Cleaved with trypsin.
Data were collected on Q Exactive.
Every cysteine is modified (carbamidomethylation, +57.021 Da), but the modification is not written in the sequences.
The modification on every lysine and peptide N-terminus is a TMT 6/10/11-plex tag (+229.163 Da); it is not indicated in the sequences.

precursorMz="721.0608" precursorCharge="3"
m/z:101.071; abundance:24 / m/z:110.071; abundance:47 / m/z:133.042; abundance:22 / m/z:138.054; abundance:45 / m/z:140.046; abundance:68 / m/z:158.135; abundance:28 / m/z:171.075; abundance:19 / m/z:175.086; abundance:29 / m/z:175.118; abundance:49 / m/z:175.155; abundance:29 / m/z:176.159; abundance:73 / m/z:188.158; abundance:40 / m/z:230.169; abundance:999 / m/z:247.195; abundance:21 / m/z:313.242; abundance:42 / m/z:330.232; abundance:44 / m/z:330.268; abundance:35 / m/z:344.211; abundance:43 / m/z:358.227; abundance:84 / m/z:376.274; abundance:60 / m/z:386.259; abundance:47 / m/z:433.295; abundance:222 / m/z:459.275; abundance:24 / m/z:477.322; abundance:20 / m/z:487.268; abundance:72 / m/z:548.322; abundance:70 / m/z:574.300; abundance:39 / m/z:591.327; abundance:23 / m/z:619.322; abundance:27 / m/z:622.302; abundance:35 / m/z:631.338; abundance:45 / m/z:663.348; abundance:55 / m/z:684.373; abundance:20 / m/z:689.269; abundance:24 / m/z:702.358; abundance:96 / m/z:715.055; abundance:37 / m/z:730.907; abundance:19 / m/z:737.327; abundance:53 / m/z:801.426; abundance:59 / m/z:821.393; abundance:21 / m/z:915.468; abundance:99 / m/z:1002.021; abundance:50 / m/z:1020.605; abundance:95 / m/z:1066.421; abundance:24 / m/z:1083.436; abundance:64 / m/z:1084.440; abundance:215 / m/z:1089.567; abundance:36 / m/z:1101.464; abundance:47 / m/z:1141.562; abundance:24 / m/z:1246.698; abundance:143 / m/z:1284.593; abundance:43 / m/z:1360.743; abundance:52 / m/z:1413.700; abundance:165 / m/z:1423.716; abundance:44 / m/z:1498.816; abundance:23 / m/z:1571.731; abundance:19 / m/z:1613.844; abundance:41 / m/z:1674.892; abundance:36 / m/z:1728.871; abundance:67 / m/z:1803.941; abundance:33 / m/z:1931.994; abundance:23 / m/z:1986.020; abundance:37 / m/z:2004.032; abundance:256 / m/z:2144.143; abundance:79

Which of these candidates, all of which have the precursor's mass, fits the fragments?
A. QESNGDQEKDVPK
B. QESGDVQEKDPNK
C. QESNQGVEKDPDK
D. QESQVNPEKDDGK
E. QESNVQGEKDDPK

Option D, QESQVNPEKDDGK. The counts of b and y ions that match are 7 for A, 6 for B, 6 for C, 19 for D and 8 for E.

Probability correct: 99%
Peak assignments: y1+ +K 376.274; y2+ +G 433.295; y3+ +D 548.322; y4+ +D 663.348; y5+ +K 1020.605; y7+ +PE 1246.698; y8+ +N 1360.743; y11+ +SQV 1674.892; y12+ +E 1803.941; b1+ +Q 358.227; b2+ +E 487.268; b3+ +S 574.300; b4+ +Q 702.358; b5+ +V 801.426; b6+ +N 915.468; b8+ +PE 1141.562; b9+ +K 1498.816; b10+ +D 1613.844; b11+ +D 1728.871; a1+ 330.232; a2+ 459.275; prec-H2O+++ 715.055; immonium Q 101.071; whole tag 230.169